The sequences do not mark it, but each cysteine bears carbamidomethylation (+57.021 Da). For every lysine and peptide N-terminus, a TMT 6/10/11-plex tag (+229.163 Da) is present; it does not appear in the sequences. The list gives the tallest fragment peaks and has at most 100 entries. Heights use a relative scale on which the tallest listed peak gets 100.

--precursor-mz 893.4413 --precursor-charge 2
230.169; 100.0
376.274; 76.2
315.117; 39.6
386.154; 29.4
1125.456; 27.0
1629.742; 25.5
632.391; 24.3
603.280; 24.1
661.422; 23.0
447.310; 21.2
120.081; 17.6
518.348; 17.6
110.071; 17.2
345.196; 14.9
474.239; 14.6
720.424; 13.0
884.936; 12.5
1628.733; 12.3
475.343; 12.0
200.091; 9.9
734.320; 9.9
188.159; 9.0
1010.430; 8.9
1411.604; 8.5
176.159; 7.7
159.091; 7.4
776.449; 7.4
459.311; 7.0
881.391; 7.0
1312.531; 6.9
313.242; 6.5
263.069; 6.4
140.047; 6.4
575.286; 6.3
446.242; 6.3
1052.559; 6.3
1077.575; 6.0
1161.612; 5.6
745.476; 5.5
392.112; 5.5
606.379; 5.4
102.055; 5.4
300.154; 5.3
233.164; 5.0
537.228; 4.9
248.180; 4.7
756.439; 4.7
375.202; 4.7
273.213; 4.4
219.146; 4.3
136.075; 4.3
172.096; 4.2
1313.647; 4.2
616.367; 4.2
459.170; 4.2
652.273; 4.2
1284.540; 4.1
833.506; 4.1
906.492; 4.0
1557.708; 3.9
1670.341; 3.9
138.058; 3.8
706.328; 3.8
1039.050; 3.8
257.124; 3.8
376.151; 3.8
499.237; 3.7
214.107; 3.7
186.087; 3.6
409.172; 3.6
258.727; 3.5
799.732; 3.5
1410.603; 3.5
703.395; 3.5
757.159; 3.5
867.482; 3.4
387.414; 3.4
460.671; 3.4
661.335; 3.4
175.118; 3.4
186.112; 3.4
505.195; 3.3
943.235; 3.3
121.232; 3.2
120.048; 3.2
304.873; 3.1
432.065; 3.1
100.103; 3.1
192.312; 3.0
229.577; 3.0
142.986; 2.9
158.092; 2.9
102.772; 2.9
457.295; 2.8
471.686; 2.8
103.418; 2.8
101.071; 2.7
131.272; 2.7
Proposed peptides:
1) DEEMFEDWVK (prob. 0.99)
Modifications: only the fixed ones; Molecular formula: C75[13C]8H122N14[15N]2O25S; Calculated mass: 1784.8697 Da; Error: -0.9 ppm; Explained intensity: 43%; Cleavages seen: 9 of 9; Protein match: Barrier-to-autointegration factor-like protein (NEMVEDRAFT_v1g167466, A7S7R7); Measured neutral mass: 1784.868 Da
What each peak is:
102.055 immonium E
120.081 immonium F
159.091 immonium W
230.169 whole tag
345.196 b1
376.274 y1
446.242 a2
474.239 b2
475.343 y2
575.286 a3
603.280 b3
661.422 y3
706.328 a4
734.320 b4
776.449 y4
881.391 b5
1010.430 b6
1052.559 y6
1125.456 b7
1410.603 b9

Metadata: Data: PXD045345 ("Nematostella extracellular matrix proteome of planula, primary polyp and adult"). Material from Nematostella vectensis was analysed. Sample details: material: decellularized mesoglea (extracellular matrix). Protease: trypsin. Instrument | Q Exactive.